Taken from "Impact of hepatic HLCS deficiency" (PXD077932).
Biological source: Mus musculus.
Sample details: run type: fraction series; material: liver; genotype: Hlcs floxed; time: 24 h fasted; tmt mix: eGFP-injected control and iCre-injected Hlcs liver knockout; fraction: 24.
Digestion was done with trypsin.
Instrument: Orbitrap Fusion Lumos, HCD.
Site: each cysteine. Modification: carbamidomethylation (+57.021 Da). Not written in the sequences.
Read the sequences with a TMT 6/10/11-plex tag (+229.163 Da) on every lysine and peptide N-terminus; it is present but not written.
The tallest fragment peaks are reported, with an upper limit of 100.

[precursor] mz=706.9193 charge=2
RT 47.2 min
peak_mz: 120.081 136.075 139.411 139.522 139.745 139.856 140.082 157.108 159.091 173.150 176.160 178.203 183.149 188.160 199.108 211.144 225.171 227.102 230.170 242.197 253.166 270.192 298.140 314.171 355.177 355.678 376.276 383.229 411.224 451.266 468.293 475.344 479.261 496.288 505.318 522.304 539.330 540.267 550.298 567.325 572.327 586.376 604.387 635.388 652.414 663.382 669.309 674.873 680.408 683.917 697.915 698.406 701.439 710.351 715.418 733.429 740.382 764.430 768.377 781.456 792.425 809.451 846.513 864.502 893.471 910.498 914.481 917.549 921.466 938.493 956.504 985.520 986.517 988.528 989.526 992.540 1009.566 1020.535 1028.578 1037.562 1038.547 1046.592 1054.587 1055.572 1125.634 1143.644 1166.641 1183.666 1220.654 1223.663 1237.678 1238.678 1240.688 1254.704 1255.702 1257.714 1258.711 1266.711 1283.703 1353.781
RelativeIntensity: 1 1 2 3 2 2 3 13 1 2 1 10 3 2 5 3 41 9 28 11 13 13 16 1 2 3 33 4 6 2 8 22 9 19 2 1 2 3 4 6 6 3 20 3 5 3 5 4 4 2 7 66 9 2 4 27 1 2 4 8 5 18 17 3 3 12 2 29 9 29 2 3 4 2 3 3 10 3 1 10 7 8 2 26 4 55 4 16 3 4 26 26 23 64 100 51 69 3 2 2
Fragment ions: 376.276 y1; 475.344 y2; 604.387 y3; 733.429 y4; 680.408 b3; 809.451 b4; 938.493 b5; 1037.562 b6; 586.376 y3-H2O; 715.418 y4-H2O; 663.382 b3-NH3; 792.425 b4-NH3; 921.466 b5-NH3; 1020.535 b6-NH3; 652.414 a3; 781.456 a4; 910.498 a5; 1009.566 a6; 697.915 precursor-H2O++; 698.406 precursor-NH3++; 120.081 imm(F); 230.170 tag ion
Candidate peptides: {"FFREEVK": "55%"}